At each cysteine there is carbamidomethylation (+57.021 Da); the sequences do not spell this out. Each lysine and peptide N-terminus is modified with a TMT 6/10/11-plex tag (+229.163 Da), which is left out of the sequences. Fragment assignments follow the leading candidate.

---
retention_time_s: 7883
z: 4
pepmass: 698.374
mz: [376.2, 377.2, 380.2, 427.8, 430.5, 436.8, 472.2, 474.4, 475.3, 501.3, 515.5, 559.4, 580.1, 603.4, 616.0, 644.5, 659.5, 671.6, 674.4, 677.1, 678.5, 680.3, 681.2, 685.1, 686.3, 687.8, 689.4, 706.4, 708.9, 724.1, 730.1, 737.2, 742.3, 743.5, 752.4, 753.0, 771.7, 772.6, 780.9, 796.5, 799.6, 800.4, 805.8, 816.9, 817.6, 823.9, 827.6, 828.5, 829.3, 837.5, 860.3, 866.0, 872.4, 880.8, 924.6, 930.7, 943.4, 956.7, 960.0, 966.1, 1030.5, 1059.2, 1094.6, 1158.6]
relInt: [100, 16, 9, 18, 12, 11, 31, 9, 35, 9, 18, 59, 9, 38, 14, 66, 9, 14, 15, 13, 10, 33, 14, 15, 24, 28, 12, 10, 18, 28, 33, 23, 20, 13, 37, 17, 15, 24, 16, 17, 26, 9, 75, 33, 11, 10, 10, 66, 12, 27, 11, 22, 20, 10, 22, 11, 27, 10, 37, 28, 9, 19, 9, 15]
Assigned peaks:
376.2 → y1
377.2 → y1 M+1
472.2 → b7^2+
475.3 → y2
559.4 → y8^2+
603.4 → y3
616.0 → y9^2+
659.5 → y10^2+
674.4 → y4
687.8 → y11^2+
708.9 → b11^2+
742.3 → b5-NH3
752.4 → y12^2+
780.9 → b13^2+
816.9 → y13^2+
828.5 → b14-H2O^2+
837.5 → b14^2+
860.3 → y5
866.0 → b15^2+
872.4 → b6
880.8 → y14^2+
924.6 → y15^2+
930.7 → b16^2+
943.4 → b7
960.0 → y16^2+
966.1 → b17^2+
1030.5 → b8
1059.2 → b18^2+
1094.6 → b19^2+
1158.6 → b9 or b20^2+
Peptide: LSQNSLASQEEGSLGEAWAQVK, very strong
Mods: only the fixed ones | Formula: C115[13C]8H198N30[15N]2O41 | Calculated monoisotopic mass: 2789.4601 Da | Share of listed intensity explained: 56% | Backbone bonds with an ion: 16 of 21 | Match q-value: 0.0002 | Residues the ladder does not order: L1-L6

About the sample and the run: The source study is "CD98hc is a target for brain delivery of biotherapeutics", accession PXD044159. The sample analysed here came from Homo sapiens. The proteins had been digested by trypsin. Instrument: Orbitrap Fusion; fragmentation: CID. MS2 resolution: low (0.5 m/z tolerance).